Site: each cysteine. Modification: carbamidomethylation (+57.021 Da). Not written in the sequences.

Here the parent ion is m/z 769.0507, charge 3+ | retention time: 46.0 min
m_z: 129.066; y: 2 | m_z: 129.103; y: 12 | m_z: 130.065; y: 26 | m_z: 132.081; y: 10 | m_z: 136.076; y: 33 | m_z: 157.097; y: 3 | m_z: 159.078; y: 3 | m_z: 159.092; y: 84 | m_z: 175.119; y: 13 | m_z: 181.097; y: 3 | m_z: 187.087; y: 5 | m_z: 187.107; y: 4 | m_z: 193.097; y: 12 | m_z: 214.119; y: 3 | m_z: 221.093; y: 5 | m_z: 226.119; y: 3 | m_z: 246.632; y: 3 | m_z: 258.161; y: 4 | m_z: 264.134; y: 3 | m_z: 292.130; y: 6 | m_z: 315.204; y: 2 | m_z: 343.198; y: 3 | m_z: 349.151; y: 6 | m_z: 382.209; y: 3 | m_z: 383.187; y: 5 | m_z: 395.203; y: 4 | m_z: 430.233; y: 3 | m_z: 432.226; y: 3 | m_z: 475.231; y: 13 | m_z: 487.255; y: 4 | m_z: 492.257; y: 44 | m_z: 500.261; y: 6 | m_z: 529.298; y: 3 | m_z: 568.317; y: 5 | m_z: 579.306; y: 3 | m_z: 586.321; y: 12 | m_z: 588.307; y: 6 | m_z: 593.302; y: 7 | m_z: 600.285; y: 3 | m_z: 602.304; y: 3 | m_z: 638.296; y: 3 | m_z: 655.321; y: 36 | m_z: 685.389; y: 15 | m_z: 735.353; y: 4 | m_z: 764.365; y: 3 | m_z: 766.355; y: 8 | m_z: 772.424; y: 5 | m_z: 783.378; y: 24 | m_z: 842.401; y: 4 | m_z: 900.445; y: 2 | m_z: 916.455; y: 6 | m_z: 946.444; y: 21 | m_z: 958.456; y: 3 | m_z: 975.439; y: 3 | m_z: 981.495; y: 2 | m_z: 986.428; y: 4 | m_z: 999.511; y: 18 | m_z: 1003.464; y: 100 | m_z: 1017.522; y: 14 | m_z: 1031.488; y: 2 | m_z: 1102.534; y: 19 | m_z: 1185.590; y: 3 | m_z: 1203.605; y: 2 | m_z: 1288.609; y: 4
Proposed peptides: unknown

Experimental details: Sample species: Homo sapiens. Sample conditions: material: lens fiber cells; extract: urea-insoluble fraction; lens region: inner nucleus. Digest: trypsin. Spectra were recorded on Q Exactive using HCD fragmentation.